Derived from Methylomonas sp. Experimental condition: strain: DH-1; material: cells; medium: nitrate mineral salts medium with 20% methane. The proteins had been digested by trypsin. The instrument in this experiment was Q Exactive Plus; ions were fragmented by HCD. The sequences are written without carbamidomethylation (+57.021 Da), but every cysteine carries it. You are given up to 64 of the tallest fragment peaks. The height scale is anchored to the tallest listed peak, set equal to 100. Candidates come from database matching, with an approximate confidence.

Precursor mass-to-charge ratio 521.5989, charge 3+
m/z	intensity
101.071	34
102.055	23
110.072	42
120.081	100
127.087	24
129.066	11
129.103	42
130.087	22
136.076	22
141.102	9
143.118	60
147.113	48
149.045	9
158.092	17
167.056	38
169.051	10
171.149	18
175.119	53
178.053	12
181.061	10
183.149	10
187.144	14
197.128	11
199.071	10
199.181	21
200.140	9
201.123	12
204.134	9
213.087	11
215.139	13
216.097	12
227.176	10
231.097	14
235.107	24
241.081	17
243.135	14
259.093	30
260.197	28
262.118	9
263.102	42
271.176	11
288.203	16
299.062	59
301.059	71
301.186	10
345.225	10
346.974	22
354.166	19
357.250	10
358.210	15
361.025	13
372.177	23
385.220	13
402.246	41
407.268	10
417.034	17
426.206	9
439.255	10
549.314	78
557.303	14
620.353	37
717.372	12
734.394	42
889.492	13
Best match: EELIESQNAFNLR, very strong, 99%
Molecular formula: C67H107N19O24 | Bonds covered: 9 of 12 | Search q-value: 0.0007 | Order not fixed by the main ion series: I4-Q7
What each peak is:
101.071	34	imm(Q)
102.055	23	a1
110.072	42	?
120.081	100	imm(F)
127.087	24	?
129.066	11	?
129.103	42	?
130.087	22	?
136.076	22	?
141.102	9	?
143.118	60	?
147.113	48	?
149.045	9	?
158.092	17	y1-17
167.056	38	?
169.051	10	?
171.149	18	?
175.119	53	y1
178.053	12	?
181.061	10	?
183.149	10	?
187.144	14	?
197.128	11	?
199.071	10	?
199.181	21	?
200.140	9	?
201.123	12	?
204.134	9	?
213.087	11	?
215.139	13	?
216.097	12	?
227.176	10	?
231.097	14	a2
235.107	24	?
241.081	17	b2-18
243.135	14	?
259.093	30	b2
260.197	28	?
262.118	9	?
263.102	42	?
271.176	11	y2-17
288.203	16	y2
299.062	59	?
301.059	71	?
301.186	10	?
345.225	10	?
346.974	22	?
354.166	19	b3-18
357.250	10	?
358.210	15	?
361.025	13	?
372.177	23	b3
385.220	13	y3-17
402.246	41	y3
407.268	10	?
417.034	17	?
426.206	9	?
439.255	10	?
549.314	78	y4
557.303	14	?
620.353	37	y5
717.372	12	y12^2
734.394	42	y6
889.492	13	?